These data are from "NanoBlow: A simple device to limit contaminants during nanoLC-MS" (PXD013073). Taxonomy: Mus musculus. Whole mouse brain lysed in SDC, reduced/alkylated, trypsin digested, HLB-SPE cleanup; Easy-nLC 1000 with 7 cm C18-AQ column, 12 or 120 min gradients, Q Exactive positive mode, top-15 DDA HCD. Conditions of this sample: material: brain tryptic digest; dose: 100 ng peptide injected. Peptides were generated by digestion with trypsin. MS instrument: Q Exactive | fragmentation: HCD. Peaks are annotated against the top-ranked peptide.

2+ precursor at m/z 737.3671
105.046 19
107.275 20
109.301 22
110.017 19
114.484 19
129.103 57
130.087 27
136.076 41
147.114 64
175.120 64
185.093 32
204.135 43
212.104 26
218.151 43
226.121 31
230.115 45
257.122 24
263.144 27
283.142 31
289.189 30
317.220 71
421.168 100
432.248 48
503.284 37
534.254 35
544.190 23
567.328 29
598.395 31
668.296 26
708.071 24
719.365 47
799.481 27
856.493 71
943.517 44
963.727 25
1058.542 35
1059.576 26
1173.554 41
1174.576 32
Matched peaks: 147.114 is y1; 218.151 is y2; 289.189 is y3; 598.395 is y6; 856.493 is y10; 943.517 is y11; 230.115 is b3; 129.103 is y1-18; 130.087 is y1-17; 212.104 is b3-18; 283.142 is b4-18
ID: GATADDSGGGSPVLAAK (confident)
Chemical formula: C60H100N18O25; Precursor mass error: +6.1 ppm; Protein match: Formin-2 (Fmn2, Q9JL04); Organism: Mus musculus; Observed mass: 1472.720 Da; Residues the ladder does not order: G1-T3, A4-D6, G8-S11, P12-L14